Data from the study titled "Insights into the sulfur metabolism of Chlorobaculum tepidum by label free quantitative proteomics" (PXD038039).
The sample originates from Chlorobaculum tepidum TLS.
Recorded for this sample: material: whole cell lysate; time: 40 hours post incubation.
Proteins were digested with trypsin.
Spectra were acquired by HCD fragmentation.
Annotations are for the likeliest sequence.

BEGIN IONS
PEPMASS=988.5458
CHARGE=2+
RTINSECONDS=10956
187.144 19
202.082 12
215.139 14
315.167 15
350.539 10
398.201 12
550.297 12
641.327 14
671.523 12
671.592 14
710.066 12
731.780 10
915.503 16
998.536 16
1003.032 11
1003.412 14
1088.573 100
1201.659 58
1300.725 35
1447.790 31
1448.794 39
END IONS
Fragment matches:
ion	m/z
y4	550.297
y9	1088.573
y10	1201.659
y11	1300.725
y12	1447.790
b2	215.139
b4-18	398.201
a2	187.144
internal-SN	202.082
internal-LSN	315.167
y12 M+1	1448.794
Possible identities:
- TLSNLFVIPVQVDRFEV 0.90
Theoretical neutral mass: 1975.0779 Da | Mass error: -0.4 ppm | Bonds covered: 6 of 16 | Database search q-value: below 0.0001 | Protein: Helicase HerA central domain-containing protein (CT1915, Q8KB74) | Location: 685-701 | Protein's organism: Chlorobaculum tepidum